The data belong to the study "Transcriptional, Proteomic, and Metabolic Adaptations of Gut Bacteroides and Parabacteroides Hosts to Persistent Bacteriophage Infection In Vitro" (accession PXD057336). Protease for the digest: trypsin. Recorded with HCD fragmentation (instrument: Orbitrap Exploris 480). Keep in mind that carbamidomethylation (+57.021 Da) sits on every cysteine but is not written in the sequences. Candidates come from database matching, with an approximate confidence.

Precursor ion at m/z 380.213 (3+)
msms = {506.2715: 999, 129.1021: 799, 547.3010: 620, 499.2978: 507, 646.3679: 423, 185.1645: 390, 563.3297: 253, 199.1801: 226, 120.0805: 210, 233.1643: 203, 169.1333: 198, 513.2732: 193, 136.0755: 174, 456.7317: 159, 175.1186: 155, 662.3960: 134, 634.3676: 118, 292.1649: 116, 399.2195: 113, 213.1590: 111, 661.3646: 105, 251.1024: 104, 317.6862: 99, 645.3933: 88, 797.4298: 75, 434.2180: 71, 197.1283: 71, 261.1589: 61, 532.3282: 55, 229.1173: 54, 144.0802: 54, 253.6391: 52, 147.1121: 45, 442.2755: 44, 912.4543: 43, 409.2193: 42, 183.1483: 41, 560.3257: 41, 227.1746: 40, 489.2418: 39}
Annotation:
mz,ion
175.1186,y1 +R
409.2193,y3 +SF
506.2715,y4 +P
253.6391,y4++
634.3676,y5 +K
317.6862,y5++
797.4298,y6 +Y
399.2195,y6++
912.4543,y7 +D
456.7317,y7++
513.2732,y8++ +L
227.1746,b2 +IL
489.2418,y4-NH3
199.1801,a2
120.0805,imm(F)
136.0755,imm(Y)
Matches:
* ILDYKPSFR (confident)
Mods: none
Formula: C54H83N13O14
Monoisotopic mass: 1137.6182 Da
Share of listed intensity explained: 37%
Backbone bonds with an ion: 7 of 8
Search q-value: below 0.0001
Residues the ladder does not order: S7-F8